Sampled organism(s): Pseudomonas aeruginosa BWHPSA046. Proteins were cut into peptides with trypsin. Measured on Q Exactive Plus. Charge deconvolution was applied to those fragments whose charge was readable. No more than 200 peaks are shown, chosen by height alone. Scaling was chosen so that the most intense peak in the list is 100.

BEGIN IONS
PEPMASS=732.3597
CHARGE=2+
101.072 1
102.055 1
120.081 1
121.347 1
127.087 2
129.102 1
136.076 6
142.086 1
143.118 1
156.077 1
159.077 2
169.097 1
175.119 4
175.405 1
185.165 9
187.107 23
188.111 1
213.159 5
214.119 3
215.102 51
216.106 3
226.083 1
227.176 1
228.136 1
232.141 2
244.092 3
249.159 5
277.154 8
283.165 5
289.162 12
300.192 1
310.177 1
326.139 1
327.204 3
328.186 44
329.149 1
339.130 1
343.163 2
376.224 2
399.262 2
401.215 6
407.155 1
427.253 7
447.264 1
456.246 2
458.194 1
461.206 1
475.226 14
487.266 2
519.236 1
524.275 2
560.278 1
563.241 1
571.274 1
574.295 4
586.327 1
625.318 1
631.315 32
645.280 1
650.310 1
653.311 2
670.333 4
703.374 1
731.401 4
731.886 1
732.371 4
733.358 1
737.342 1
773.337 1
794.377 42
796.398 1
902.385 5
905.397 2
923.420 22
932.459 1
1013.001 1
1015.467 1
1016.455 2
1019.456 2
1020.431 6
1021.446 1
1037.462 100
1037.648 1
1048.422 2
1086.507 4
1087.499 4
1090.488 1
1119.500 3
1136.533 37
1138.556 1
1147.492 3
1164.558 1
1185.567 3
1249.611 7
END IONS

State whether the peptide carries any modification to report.
Yes. Modification entry: carbamidomethylation on E10.

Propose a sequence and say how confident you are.
1. DVLVNEYGVE(cam)GGR [good]

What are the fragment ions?
- 102.055: immonium E
- 136.076: immonium Y
- 175.119: y1
- 185.165: internal VL-CO
- 187.107: a2
- 188.111: a2 M+1
- 213.159: internal VL
- 214.119: internal VN
- 215.102: b2
- 216.106: b2 M+1
- 226.083: internal NE-H2O
- 232.141: y2
- 244.092: internal NE
- 289.162: y3
- 300.192: a3
- 310.177: b3-H2O
- 327.204: internal LVN
- 328.186: b3
- 343.163: internal VNE
- 399.262: a4
- 407.155: internal NEY
- 427.253: b4
- 456.246: internal LVNE
- 458.194: y4-NH3
- 475.226: y4
- 519.236: y9^2+
- 524.275: b5-NH3
- 574.295: y5
- 625.318: y11^2+
- 631.315: y6
- 653.311: b6-NH3
- 670.333: b6
- 794.377: y7
- 923.420: y8
- 1019.456: y9-H2O
- 1020.431: y9-NH3
- 1037.462: y9
- 1119.500: y10-NH3
- 1136.533: y10
- 1249.611: y11

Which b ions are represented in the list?
b2, b3, b4 and b6.

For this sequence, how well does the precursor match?
The error is -0.3 ppm relative to the theoretical m/z of 732.3599.

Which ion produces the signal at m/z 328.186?
At m/z 328.186: b3, corresponding to the first 3 residues (DVL), charge 1+.